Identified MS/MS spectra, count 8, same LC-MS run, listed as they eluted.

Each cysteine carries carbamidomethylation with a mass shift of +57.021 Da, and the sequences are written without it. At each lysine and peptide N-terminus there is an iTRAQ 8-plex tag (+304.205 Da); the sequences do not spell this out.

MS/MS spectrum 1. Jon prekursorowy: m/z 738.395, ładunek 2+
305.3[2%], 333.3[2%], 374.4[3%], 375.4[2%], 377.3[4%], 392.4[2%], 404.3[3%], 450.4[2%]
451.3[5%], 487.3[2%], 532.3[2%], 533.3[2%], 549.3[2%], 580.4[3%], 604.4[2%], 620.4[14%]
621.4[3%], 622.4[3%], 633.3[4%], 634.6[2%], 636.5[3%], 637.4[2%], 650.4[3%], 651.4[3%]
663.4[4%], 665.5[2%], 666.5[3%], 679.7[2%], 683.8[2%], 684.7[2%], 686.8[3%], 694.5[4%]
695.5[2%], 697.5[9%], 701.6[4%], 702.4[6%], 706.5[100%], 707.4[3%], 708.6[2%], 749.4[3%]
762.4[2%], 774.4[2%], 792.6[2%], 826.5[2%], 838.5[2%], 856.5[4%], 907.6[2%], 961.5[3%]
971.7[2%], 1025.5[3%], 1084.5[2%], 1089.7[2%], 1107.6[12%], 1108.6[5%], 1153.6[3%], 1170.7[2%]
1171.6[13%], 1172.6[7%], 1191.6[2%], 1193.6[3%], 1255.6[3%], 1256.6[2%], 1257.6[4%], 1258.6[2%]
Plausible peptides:
- SLDEM(ox)EK, 90%
Molecular formula: C48[13C]14H106N14[15N]2O22S
Intensity explained: 12%
Observed mass: 1474.775 Da
Stretches of unproven order: L2-D3
Assignments: b1 = 392.4; y1 = 451.3; y2 = 580.4; b3 = 620.4; b3 M+1 = 621.4; b4 = 749.4; y4 = 856.5; b6 = 1025.5

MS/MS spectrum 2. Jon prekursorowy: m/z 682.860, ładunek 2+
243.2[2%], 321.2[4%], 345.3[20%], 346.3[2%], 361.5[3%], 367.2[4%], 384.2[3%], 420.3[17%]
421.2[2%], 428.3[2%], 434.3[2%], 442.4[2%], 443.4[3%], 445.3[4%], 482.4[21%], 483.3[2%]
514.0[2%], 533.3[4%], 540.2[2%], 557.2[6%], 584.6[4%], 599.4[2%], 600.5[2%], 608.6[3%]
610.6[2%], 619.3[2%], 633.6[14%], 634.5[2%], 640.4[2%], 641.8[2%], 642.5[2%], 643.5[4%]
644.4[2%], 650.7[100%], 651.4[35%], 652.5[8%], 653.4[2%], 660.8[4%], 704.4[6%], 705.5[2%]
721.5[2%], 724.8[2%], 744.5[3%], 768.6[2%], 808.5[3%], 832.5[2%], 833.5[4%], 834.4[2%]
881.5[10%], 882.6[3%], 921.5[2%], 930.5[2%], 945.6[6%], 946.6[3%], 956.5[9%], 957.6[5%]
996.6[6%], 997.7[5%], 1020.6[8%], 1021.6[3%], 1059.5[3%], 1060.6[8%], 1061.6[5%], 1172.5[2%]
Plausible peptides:
- DIQM(ox)PDGIR, 99%
Molecular formula: C50[13C]7H97N16[15N]O19S
Intensity explained: 27%
Observed mass: 1363.705 Da
Stretches of unproven order: P5-D6, G7-R9
Assignments: y3 = 345.3; b1 = 420.3; b1 M+1 = 421.2; b2 = 533.3; a3 = 633.6; b3-H2O = 643.5; y6 = 704.4; y6 M+1 = 705.5; b4 = 808.5; y7 = 832.5; y8 = 945.6; y8 M+1 = 946.6; b6 = 1020.6; b6 M+1 = 1021.6; b7-H2O = 1059.5; b7-NH3 = 1060.6; b7-NH3 M+1 = 1061.6

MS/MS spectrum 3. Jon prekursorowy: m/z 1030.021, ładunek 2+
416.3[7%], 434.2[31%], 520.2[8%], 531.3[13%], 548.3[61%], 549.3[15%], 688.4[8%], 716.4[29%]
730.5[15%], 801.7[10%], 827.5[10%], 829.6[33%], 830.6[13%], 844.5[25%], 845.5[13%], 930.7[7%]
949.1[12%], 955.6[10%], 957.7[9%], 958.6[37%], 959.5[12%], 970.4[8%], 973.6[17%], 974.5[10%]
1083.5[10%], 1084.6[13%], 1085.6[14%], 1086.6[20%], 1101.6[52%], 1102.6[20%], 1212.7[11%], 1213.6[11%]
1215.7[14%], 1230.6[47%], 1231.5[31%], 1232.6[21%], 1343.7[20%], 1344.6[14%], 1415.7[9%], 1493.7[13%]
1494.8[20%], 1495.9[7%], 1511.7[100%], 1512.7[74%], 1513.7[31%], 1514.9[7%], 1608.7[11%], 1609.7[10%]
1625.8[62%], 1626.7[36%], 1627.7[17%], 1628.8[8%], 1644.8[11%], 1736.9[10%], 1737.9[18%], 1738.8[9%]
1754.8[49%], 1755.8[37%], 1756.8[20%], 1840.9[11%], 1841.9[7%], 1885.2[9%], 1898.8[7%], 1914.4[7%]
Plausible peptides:
- ENPALEQENGQEQLR, 99%
Molecular formula: C78[13C]7H139N26[15N]O32
Intensity explained: 71%
Observed mass: 2058.027 Da
Stretches of unproven order: P3-A4, G10-E12, Q13-R15
Assignments: y3 = 416.3; b1 = 434.2; a2 = 520.2; b2-NH3 = 531.3; b2 = 548.3; b2 M+1 = 549.3; a4 = 688.4; b4 = 716.4; y6 = 730.5; y7-NH3 = 827.5; b5 = 829.6; b5 M+1 = 830.6; y7 = 844.5; y7 M+1 = 845.5; a6 = 930.7; b6 = 958.6; b6 M+1 = 959.5; y8 = 973.6; y8 M+1 = 974.5; y9-H2O = 1083.5; y9-NH3 = 1084.6; b7 = 1086.6; y9 = 1101.6; y9 M+1 = 1102.6; y10-NH3 = 1213.6; b8 = 1215.7; y10 = 1230.6; y10 M+1 = 1231.5; y11 = 1343.7; y11 M+1 = 1344.6; y13-H2O = 1493.7; y13-NH3 = 1494.8; y13-NH3 M+1 = 1495.9; y13 = 1511.7; y13 M+1 = 1512.7; y14 = 1625.8; y14 M+1 = 1626.7

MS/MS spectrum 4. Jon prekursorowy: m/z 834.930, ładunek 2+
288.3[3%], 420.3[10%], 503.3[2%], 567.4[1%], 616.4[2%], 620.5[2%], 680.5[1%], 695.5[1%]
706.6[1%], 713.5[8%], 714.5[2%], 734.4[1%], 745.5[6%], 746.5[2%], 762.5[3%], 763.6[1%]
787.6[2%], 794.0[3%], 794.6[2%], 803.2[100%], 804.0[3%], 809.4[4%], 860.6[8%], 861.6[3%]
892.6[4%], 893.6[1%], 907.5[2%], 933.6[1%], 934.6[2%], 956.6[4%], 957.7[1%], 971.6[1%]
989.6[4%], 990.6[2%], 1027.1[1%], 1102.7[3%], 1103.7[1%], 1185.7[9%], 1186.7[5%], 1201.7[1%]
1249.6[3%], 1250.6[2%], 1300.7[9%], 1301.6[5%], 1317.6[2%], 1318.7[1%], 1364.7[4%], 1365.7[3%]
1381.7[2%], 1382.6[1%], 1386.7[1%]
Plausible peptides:
- DM(ox)LEFPAQELR, 99%
Molecular formula: C66[13C]7H117N18[15N]O23S
Intensity explained: 30%
Observed mass: 1667.845 Da
Stretches of unproven order: A7-E9, L10-R11
Assignments: y2 = 288.3; b1 = 420.3; b2 = 567.4; y5 = 616.4; b3 = 680.5; y6 = 713.5; y6 M+1 = 714.5; b4 = 809.4; y7 = 860.6; y7 M+1 = 861.6; b5 = 956.6; b5 M+1 = 957.7; y8 = 989.6; y8 M+1 = 990.6; y9 = 1102.7; y9 M+1 = 1103.7; y10 = 1249.6; y10 M+1 = 1250.6; b9-NH3 = 1364.7; b9-NH3 M+1 = 1365.7; b9 = 1381.7; b9 M+1 = 1382.6

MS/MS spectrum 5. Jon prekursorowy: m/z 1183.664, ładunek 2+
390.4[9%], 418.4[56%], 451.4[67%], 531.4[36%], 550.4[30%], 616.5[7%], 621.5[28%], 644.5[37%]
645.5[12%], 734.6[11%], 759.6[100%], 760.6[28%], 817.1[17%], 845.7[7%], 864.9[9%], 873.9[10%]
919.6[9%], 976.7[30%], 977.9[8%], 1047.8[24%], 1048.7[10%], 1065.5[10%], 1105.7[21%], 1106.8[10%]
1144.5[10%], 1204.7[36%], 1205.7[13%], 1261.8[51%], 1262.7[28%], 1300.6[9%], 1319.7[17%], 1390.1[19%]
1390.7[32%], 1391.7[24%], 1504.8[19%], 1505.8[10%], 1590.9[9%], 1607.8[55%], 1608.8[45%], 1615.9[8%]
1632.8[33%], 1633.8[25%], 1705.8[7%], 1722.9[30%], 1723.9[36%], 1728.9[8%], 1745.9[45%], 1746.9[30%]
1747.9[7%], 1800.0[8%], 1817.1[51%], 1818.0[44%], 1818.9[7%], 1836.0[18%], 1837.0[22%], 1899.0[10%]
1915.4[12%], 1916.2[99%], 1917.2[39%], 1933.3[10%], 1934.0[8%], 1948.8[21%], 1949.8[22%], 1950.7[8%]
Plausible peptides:
- LLLDCQDVENQLAVK, 99%
Molecular formula: C89[13C]14H176N26[15N]2O32S
Intensity explained: 89%
Observed mass: 2365.313 Da
Stretches of unproven order: none
Assignments: a1 = 390.4; b1 = 418.4; y1 = 451.4; b2 = 531.4; y2 = 550.4; a3 = 616.5; y3 = 621.5; b3 = 644.5; b3 M+1 = 645.5; y4 = 734.6; b4 = 759.6; b4 M+1 = 760.6; y5-NH3 = 845.7; b5 = 919.6; y6 = 976.7; y6 M+1 = 977.9; b6 = 1047.8; b6 M+1 = 1048.7; y7 = 1105.7; y7 M+1 = 1106.8; b7-H2O = 1144.5; y8 = 1204.7; y8 M+1 = 1205.7; b8 = 1261.8; b8 M+1 = 1262.7; y9 = 1319.7; b9 = 1390.7; b9 M+1 = 1391.7; b10 = 1504.8; b10 M+1 = 1505.8; y11-NH3 = 1590.9; y11 = 1607.8; y11 M+1 = 1608.8; b11-NH3 = 1615.9; b11 = 1632.8; b11 M+1 = 1633.8; y12-NH3 = 1705.8; y12 = 1722.9; y12 M+1 = 1723.9; b12-NH3 = 1728.9; b12 = 1745.9; b12 M+1 = 1746.9; b13-NH3 = 1800.0; b13 = 1817.1; b13 M+1 = 1818.0; y13 = 1836.0; y13 M+1 = 1837.0; b14-NH3 = 1899.0; b14 = 1916.2; b14 M+1 = 1917.2

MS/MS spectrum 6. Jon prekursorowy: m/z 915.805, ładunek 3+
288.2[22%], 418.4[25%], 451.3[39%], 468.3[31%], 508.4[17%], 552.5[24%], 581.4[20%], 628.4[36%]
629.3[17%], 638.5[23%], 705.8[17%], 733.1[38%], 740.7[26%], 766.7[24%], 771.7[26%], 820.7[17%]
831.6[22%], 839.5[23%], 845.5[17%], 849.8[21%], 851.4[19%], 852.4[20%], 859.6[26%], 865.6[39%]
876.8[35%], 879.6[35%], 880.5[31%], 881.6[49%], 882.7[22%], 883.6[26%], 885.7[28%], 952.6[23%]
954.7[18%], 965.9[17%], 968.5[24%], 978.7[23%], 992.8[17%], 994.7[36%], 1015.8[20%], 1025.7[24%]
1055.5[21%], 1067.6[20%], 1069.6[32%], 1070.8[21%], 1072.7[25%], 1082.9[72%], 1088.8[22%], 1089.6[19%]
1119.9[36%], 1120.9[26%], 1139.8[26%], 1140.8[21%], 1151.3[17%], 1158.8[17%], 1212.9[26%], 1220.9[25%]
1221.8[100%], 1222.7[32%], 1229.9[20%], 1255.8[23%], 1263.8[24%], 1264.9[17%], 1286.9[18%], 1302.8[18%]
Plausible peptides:
- ASPSAFLAGAEGEDLGHDLLSDLR, 90%
Molecular formula: C112[13C]7H189N32[15N]O41
Intensity explained: 12%
Observed mass: 2744.393 Da
Stretches of unproven order: A1-F6, A8-G9, A10-L15, L19-D22, L23-R24
Assignments: y2 = 288.2; y15 2+ = 820.7; y7 = 831.6; b6 = 865.6; y8 = 968.5; b7 = 978.7; b18 2+ = 1015.8; y9 = 1025.7; b22 2+ = 1229.9

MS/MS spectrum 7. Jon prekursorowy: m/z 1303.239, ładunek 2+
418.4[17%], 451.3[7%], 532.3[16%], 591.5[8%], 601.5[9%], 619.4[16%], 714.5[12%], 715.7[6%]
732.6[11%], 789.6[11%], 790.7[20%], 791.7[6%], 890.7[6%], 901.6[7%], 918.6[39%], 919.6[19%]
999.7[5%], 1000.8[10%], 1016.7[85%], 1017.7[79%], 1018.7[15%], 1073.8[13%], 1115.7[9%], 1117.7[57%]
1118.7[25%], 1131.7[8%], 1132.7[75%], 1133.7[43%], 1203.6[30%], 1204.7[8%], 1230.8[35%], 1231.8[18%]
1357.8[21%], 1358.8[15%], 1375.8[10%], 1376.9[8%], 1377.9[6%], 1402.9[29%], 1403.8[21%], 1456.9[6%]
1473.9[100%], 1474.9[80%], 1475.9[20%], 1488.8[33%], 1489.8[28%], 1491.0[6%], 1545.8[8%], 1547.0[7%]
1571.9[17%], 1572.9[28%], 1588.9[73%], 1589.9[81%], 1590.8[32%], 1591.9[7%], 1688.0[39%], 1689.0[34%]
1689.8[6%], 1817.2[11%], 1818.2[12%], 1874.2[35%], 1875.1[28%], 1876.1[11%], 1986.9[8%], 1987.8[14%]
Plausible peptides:
- LNSLGEVDATALTPELLLYIR, 99%
Molecular formula: C111[13C]7H197N28[15N]O36
Intensity explained: 84%
Observed mass: 2604.463 Da
Stretches of unproven order: T10-A11, P14-E15, Y19-R21
Assignments: b1 = 418.4; y3 = 451.3; b2 = 532.3; a3 = 591.5; b3-H2O = 601.5; b3 = 619.4; b4-H2O = 714.5; b4 = 732.6; b5 = 789.6; y6 = 790.7; y6 M+1 = 791.7; a6 = 890.7; b6 = 918.6; b7-NH3 = 1000.8; y8 = 1016.7; b8-NH3 = 1115.7; y9 = 1117.7; y9 M+1 = 1118.7; b8 = 1132.7; b8 M+1 = 1133.7; b9 = 1203.6; b9 M+1 = 1204.7; y10 = 1230.8; y10 M+1 = 1231.8; b11-H2O = 1357.8; b11 = 1375.8; b11 M+1 = 1376.9; y12 = 1402.9; y12 M+1 = 1403.8; y13-NH3 = 1456.9; y13 = 1473.9; y13 M+1 = 1474.9; b12 = 1488.8; b12 M+1 = 1489.8; b13-H2O or y14-NH3 = 1571.9; b13-NH3 = 1572.9; y14 = 1588.9; b13 = 1589.9; b13 M+1 = 1590.8; y15 = 1688.0; y15 M+1 = 1689.0; y16 = 1817.2; y16 M+1 = 1818.2; y17 = 1874.2; y17 M+1 = 1875.1; y18 = 1986.9

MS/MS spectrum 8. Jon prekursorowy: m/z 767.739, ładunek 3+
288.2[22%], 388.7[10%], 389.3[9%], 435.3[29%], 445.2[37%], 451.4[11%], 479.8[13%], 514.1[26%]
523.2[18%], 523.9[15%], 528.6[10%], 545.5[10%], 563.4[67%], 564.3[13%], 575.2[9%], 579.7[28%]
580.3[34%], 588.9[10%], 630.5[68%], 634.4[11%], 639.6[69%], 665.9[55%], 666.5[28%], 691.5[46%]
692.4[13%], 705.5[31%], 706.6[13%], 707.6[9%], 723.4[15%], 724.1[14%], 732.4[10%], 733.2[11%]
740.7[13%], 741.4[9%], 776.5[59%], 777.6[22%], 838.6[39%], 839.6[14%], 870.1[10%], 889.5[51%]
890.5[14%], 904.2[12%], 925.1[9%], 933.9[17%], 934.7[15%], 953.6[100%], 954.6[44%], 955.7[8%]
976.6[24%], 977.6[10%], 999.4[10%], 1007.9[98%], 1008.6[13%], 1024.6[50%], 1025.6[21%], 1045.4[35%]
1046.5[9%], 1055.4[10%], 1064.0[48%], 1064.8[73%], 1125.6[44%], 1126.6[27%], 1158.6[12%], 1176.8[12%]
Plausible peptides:
- EAEAALSSLTADFQQFLR, 99%
Molecular formula: C95[13C]7H161N26[15N]O33
Intensity explained: 68%
Observed mass: 2300.195 Da
Stretches of unproven order: E1-E3, S8-L9
Assignments: y2 = 288.2; y3 = 435.3; y4 = 563.4; y4 M+1 = 564.3; b9 2+ = 588.9; b10-H2O 2+ = 630.5; b3 = 634.4; b10 2+ = 639.6; b11-H2O 2+ = 665.9; y5 = 691.5; y5 M+1 = 692.4; b4 = 705.5; b4 M+1 = 706.6; b12 2+ = 732.4; b5 = 776.5; b5 M+1 = 777.6; y6 = 838.6; y6 M+1 = 839.6; b14 2+ = 870.1; b6 = 889.5; b6 M+1 = 890.5; b15-H2O 2+ = 925.1; y7 = 953.6; y7 M+1 = 954.6; b7 = 976.6; b7 M+1 = 977.6; b16 2+ = 1007.9; y8 = 1024.6; y8 M+1 = 1025.6; b17 2+ = 1064.0; y9 = 1125.6; y9 M+1 = 1126.6; b9 = 1176.8

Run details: Sample from Rattus rattus. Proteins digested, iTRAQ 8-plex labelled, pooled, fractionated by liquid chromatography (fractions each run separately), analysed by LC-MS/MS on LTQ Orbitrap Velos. The sample: material: INS-1E insulinoma cells; strain: INS-1E. The proteins had been digested by trypsin. Run on LTQ Orbitrap Velos, fragmented with CID. MS2 resolution: low (0.5 m/z tolerance).